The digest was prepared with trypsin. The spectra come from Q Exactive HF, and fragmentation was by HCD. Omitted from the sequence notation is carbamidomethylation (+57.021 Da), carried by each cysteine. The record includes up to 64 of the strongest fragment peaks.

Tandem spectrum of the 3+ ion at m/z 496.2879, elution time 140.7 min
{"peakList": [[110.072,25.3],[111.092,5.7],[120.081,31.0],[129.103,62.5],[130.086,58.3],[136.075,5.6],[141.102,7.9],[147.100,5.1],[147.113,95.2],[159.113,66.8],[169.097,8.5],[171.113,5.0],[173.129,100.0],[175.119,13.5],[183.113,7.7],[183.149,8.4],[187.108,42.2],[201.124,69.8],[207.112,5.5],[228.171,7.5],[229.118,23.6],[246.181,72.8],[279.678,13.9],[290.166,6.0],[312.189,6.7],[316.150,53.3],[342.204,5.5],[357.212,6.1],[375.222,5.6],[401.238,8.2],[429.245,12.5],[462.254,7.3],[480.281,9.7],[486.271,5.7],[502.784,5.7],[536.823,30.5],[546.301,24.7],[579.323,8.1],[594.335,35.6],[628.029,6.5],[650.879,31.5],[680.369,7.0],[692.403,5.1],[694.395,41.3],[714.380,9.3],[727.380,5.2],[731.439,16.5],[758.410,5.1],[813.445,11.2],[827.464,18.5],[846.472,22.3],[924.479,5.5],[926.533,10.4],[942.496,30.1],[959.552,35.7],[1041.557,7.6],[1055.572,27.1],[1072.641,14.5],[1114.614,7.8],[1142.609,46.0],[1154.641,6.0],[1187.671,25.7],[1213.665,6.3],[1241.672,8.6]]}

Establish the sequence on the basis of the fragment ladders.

Neutral precursor mass: 1485.842 Da, from m/z 496.2879 at charge 3+.

y series, C-terminal end first, starting from the mass of water plus a proton (19.018):
y1 147.113: +128.095 = K
y2 246.181: +99.068 = V
y3 375.222: +129.041 = E
y4 462.254: +87.032 = S
y6 731.439: +269.185 = a mass that would fit L/I + R
y7 846.472: +115.033 = D
y8 959.552: +113.080 = L/I
y9 1072.641: +113.089 = L/I
y10 1187.671: +115.030 = D
How far from the last y ion to MH+? 299.18 = a mass that would fit L/I + W

Beginning at a proton (1.007), read the b ions from the N-terminus:
b2 187.108: +186.101 = a mass that would fit S + V
b 1241.672: +1054.564 = a gap of unknown composition
End of the b ladder to MH+ - H2O: 227.17 = a mass that would fit K + V

Given the precursor mass, the b ion at 187.108 and the y ion at 1187.671 break bonds that are 113.08 apart: L/I

From these steps alone: {186.101}LDLLD{269.185}SEVK. L is written for L/I.

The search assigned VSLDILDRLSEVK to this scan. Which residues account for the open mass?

VS weighs 186.100, for the gap of 186.101.
RL weighs 269.185, for the gap of 269.185.
The whole peptide comes to 1485.840 Da, against 1485.842 measured.

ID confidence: 99%
Matched peaks:
173.13 → SL-CO internal
147.11 → y1
246.18 → y2
201.12 → SL internal
159.11 → a2
129.10 → y1-H2O
130.09 → y1-NH3
316.15 → SLD internal
187.11 → b2
694.40 → y12^2
959.55 → y8
594.34 → y10^2
650.88 → y11^2
536.82 → y9^2
1187.67 → y10
229.12 → LD internal
846.47 → y7
731.44 → y6
1072.64 → y9
480.28 → y8^2
1241.67 → b11
169.10 → b2-H2O
183.11 → SL-H2O internal
228.17 → y2-H2O
462.25 → y4
357.21 → y3-H2O
486.27 → RLSE internal
375.22 → y3
342.20 → LDI internal